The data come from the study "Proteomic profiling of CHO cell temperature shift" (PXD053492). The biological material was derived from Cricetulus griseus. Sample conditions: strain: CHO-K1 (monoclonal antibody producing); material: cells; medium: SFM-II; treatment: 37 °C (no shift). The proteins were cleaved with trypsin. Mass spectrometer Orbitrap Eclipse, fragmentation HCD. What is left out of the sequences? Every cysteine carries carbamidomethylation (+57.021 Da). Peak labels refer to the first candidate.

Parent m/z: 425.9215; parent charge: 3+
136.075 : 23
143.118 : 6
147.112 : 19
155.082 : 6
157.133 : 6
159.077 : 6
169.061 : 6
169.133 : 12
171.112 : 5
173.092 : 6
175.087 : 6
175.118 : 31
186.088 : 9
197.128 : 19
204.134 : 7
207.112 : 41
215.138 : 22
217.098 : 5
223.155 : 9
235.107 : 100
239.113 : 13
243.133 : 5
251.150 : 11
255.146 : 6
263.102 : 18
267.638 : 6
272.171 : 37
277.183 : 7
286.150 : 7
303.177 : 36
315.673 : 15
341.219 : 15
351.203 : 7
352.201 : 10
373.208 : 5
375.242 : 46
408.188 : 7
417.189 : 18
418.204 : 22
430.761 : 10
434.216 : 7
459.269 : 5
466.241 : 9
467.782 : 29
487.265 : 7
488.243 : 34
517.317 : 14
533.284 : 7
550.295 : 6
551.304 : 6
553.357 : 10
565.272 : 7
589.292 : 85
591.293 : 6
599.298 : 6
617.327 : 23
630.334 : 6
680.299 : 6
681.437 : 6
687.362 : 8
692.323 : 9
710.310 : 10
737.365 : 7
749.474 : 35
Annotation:
175.118 y1
553.357 y4
277.183 y4++
749.474 y6
375.242 y6++
467.782 y8++
517.317 y9++
243.133 b2
430.761 y7-NH3++
459.269 y8-NH3++
215.138 a2
Putative IDs:
1. ELVGQPVHLKR (0.99)
PTMs: none
Elemental formula: C57H98N18O15
Error: -2.5 ppm
Neutral mass: 1274.743 Da
Order taken from the database: E1-L2, G4-Q5, P6-V7, H8-K10